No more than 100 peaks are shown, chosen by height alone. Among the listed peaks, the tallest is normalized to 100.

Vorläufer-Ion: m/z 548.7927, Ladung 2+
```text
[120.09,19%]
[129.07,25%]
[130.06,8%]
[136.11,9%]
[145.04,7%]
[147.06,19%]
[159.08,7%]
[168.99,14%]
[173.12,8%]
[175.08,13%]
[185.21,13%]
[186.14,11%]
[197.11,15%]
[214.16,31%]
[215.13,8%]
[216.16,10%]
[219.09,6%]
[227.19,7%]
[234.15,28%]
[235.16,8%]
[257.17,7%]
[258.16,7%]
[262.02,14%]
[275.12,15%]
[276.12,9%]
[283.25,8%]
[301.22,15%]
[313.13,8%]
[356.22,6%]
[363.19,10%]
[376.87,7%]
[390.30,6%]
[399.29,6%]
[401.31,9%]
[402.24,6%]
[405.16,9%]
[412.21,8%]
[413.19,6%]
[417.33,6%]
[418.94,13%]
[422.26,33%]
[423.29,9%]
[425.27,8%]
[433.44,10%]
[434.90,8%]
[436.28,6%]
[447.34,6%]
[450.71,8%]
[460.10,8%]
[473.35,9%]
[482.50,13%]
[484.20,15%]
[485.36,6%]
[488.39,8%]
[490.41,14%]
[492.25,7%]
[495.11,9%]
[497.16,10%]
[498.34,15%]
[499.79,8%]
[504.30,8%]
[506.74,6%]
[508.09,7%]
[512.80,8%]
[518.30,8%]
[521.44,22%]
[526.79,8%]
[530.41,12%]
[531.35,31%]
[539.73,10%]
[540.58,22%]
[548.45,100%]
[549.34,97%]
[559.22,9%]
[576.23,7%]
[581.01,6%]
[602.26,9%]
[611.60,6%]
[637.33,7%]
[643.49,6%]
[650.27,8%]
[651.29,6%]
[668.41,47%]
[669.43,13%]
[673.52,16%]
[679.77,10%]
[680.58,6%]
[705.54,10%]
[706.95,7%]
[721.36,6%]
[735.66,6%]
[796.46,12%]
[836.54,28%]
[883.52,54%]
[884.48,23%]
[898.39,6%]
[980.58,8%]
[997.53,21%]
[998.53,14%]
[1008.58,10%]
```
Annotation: 120.09 Imm-F, 129.07 y1-H2O, 147.06 y1, 197.11 b2-NH3, 214.16 b2, 257.17 y2-H2O, 258.16 y2-NH3, 275.12 y2, 283.25 b3-H2O, 301.22 b3, 412.21 b4-NH3, 422.26 y3, 423.29 y3 13C, 504.30 y4-NH3, 521.44 y4, 539.73 precursor-H2O²⁺, 576.23 b5, 668.41 y5, 669.43 y5 13C, 796.46 y6, 883.52 y7, 884.48 y7 13C, 997.53 y8, 998.53 y8 13C
Putative peptide: VNSQFVFQK (high, 99%)
Modifications: none; Elemental formula: C51H77N13O14; Precursor error: -0.4 ppm; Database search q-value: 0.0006; Source protein: DUF1934 domain-containing protein (Ccel_0284, B8I591); Residues: 72-80; Neutral mass: 1095.571 Da; Stretches of unproven order: none

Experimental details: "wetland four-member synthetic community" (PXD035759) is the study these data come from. Sample details: organism: Ruminiclostridium cellulolyticum + Desulfovibrio vulgaris + Methanospirillum hungatei + Methanosaeta concilii; strain: H10 + Hildenborough + JF-1 + GP6; material: cells (quad-culture cell pellet); medium: modified VM medium with 10 g/L cellulose. The peptides come from proteins digested with trypsin. Spectra from LTQ Orbitrap Elite, fragmentation method HCD. The fragment scans are low resolution (about ±0.5 m/z).